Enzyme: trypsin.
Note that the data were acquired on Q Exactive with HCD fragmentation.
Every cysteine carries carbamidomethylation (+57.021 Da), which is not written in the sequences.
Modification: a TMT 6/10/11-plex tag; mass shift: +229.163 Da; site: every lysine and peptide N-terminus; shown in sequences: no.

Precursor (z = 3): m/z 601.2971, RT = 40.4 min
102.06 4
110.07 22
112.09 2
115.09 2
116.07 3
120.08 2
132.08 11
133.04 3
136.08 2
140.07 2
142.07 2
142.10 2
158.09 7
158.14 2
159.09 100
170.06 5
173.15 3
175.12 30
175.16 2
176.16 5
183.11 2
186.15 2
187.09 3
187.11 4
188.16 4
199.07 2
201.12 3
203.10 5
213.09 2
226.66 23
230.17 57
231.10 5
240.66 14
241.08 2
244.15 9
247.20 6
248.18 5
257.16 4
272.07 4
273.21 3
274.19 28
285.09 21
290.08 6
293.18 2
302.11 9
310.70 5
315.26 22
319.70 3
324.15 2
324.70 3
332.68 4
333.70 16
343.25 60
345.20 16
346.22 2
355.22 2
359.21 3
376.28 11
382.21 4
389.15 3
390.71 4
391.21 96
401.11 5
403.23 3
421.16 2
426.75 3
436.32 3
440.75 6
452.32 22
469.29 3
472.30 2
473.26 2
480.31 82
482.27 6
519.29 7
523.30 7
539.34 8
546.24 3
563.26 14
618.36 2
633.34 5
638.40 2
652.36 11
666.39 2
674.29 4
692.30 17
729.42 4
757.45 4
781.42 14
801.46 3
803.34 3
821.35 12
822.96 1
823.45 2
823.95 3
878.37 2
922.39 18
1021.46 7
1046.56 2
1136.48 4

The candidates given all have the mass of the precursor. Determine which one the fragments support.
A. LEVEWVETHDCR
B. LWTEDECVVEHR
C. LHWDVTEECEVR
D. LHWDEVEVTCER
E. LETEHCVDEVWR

LHWDVTEECEVR, listed as C.

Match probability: 0.99
Fragment assignments: imm E 102.06, imm H 110.07, imm R-NH3 112.09, imm C(cam) 133.04, y1-NH3 158.09, imm W 159.09, y1 175.12, int VT-H2O 183.11, int VT 201.12, int TE-CO 203.10, int TE-H2O 213.09, cleaved tag 230.17, int TE 231.10, b2²⁺ 240.66, y2-NH3 257.16, int EC-H2O 272.07, y2 274.19, int EC 290.08, int WD 302.11, a1 315.26, int HW 324.15, b3-H2O²⁺ 324.70, b3²⁺ 333.70, b1 343.25, b4-H2O²⁺ 382.21, int CEV 389.15, b4²⁺ 391.21, y3 403.23, b5²⁺ 440.75, a2 452.32, b2 480.31, b6-H2O²⁺ 482.27, y4-NH3 546.24, y4 563.26, a3 638.40, b3 666.39, y5-H2O 674.29, y5 692.30, b4 781.42, y6-H2O 803.34, y6 821.35, y7 922.39, y8 1021.46, y9 1136.48